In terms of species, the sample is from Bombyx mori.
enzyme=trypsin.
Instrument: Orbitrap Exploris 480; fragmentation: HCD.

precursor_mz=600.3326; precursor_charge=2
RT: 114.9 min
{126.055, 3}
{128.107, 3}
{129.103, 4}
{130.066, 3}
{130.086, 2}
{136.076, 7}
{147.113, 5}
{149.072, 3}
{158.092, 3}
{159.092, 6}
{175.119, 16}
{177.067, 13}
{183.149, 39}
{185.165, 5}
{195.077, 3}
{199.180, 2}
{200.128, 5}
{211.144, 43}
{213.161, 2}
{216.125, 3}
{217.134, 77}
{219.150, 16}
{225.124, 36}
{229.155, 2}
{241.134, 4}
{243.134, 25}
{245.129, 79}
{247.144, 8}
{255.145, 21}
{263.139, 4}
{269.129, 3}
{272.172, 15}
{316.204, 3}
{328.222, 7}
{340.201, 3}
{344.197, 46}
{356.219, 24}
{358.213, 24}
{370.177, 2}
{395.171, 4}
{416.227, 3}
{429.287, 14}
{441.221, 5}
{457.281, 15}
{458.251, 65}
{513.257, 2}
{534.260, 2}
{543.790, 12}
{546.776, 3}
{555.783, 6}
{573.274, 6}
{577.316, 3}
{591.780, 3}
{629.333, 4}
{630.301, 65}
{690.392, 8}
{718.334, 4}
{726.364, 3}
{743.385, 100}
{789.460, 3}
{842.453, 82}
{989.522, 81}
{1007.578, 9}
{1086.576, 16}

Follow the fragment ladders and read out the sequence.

Precursor m/z = 600.3326, charge = 2+, neutral mass = 1198.651 Da.

Series: y; read from: C-terminus; start: water plus a proton (19.018):
y1 175.119: +156.101 = R
y2 272.172: +97.053 = P
y3 458.251: +186.079 = W
y4 573.274: +115.023 = D
y5 630.301: +57.027 = G
y6 743.385: +113.084 = L/I
y7 842.453: +99.068 = V
y8 989.522: +147.069 = F
y9 1086.576: +97.054 = P
Gap between the last y ion and the whole peptide (MH+): 113.08 = L/I

b series, read from the N-terminus, beginning at a proton (1.007):
b2 211.144: +210.137 = possibly L/I + P (order not shown)
b3 358.213: +147.069 = F
b4 457.281: +99.068 = V

The peptide comes out as LPFVLGDWPR, calculated mass 1198.650 Da. Note that the steps do not separate L from I.

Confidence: confident, 99%
Identified fragments:
m/z 158.092: y1-NH3
m/z 159.092: immonium W
m/z 175.119: y1
m/z 183.149: a2
m/z 185.165: internal VL-CO
m/z 211.144: b2
m/z 213.161: internal VL
m/z 217.134: internal PF-CO
m/z 219.150: internal FV-CO
m/z 245.129: internal PF
m/z 247.144: internal FV
m/z 255.145: y2-NH3
m/z 272.172: y2
m/z 340.201: b3-H2O
m/z 344.197: internal PFV
m/z 358.213: b3
m/z 429.287: a4
m/z 441.221: y3-NH3
m/z 457.281: b4
m/z 458.251: y3
m/z 543.790: y9 2+
m/z 573.274: y4
m/z 629.333: internal PFVLGD
m/z 630.301: y5
m/z 726.364: y6-NH3
m/z 743.385: y6
m/z 842.453: y7
m/z 989.522: y8
m/z 1086.576: y9